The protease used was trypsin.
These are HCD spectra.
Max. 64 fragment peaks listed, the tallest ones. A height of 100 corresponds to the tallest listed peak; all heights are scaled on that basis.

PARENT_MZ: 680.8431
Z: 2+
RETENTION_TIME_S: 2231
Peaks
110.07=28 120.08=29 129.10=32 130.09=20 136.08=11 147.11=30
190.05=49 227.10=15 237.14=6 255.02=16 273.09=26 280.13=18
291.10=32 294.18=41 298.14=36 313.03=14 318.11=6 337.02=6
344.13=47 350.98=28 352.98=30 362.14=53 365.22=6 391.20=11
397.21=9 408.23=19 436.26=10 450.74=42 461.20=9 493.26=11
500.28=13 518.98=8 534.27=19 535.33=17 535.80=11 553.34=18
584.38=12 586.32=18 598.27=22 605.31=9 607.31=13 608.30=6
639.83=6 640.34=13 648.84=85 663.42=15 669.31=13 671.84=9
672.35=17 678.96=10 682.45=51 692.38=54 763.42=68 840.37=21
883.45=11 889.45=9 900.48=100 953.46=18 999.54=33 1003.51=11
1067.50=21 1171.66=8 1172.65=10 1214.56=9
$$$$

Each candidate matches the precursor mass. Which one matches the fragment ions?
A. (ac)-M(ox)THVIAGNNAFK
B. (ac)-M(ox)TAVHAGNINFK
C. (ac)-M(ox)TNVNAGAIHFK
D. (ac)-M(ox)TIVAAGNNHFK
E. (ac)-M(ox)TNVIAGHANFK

B. Per candidate, the matched b and y ions number 9 for A, 19 for B, 8 for C, 8 for D and 10 for E.

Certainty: confident
Peaks accounted for: 147.11 is y1; 294.18 is y2; 408.23 is y3; 692.38 is y6; 763.42 is y7; 900.48 is y8; 450.74 is y8++; 999.54 is y9; 500.28 is y9++; 535.80 is y10++; 586.32 is y11++; 190.05 is b1; 291.10 is b2; 362.14 is b3; 598.27 is b5; 669.31 is b6; 840.37 is b8; 953.46 is b9; 1067.50 is b10; 129.10 is y1-H2O; 130.09 is y1-NH3; 391.20 is y3-NH3; 883.45 is y8-NH3; 227.10 is b2-CH4SO; 273.09 is b2-H2O; 298.14 is b3-CH4SO; 344.13 is b3-H2O; 397.21 is b4-CH4SO; 534.27 is b5-CH4SO; 605.31 is b6-CH4SO; 889.45 is b9-CH4SO; 648.84 is precursor-CH4SO++; 671.84 is precursor-H2O++; 237.14 is int. VH; 110.07 is imm H; 120.08 is imm F